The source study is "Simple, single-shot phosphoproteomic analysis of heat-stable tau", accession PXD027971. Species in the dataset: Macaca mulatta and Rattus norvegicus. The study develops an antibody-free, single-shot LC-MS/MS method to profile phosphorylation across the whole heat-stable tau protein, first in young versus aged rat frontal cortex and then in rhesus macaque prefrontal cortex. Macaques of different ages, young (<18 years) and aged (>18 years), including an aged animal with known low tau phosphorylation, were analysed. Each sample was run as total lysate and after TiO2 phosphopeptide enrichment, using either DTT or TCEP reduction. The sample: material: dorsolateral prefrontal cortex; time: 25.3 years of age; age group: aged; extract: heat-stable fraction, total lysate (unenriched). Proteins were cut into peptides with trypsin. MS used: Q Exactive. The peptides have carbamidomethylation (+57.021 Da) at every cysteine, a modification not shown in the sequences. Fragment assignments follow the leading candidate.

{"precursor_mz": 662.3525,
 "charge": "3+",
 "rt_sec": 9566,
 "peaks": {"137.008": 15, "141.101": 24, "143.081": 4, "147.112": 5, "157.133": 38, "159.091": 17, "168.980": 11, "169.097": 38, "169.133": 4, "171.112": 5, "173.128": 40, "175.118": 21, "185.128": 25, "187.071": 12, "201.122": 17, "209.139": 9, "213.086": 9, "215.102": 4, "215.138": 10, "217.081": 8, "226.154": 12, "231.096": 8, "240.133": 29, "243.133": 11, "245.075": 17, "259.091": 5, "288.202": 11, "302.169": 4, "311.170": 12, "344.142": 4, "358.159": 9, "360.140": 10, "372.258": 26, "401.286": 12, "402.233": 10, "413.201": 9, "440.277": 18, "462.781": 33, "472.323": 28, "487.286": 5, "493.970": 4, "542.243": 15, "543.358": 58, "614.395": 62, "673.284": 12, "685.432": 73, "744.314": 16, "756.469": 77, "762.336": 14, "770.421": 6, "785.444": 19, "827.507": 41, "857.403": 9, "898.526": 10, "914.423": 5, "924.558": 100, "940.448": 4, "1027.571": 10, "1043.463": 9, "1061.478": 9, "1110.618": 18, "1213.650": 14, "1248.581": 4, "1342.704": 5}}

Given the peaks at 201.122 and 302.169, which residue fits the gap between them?
Spacing 101.047 -> threonine (T), residue mass 101.048.

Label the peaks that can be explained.
| m/z | ion |
|---|---|
| 141.101 | internal PA-CO |
| 143.081 | internal AA |
| 157.133 | internal AL-CO |
| 169.097 | internal PA |
| 171.112 | internal LG |
| 173.128 | a2 |
| 175.118 | y1 |
| 185.128 | internal AL |
| 187.071 | internal GE |
| 201.122 | b2 |
| 213.086 | internal TE-H2O |
| 215.138 | internal LT |
| 231.096 | internal TE |
| 240.133 | internal PAA |
| 259.091 | internal EE |
| 288.202 | y2 |
| 302.169 | b3 |
| 311.170 | internal PAAA |
| 360.140 | internal TEE |
| 401.286 | y3 |
| 413.201 | b4-H2O |
| 462.781 | y10++ |
| 472.323 | y4 |
| 542.243 | b5-H2O |
| 543.358 | y5 |
| 614.395 | y6 |
| 673.284 | b6-H2O |
| 685.432 | y7 |
| 744.314 | b7-H2O |
| 756.469 | y8 |
| 762.336 | b7 |
| 827.507 | y9 |
| 857.403 | b8-H2O |
| 914.423 | b9-H2O |
| 924.558 | y10 |
| 1043.463 | b10-H2O |
| 1061.478 | b10 |
| 1110.618 | y12 |

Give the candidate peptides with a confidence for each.
SLTEEMALGEPAAAAAALLR [very high, 99%]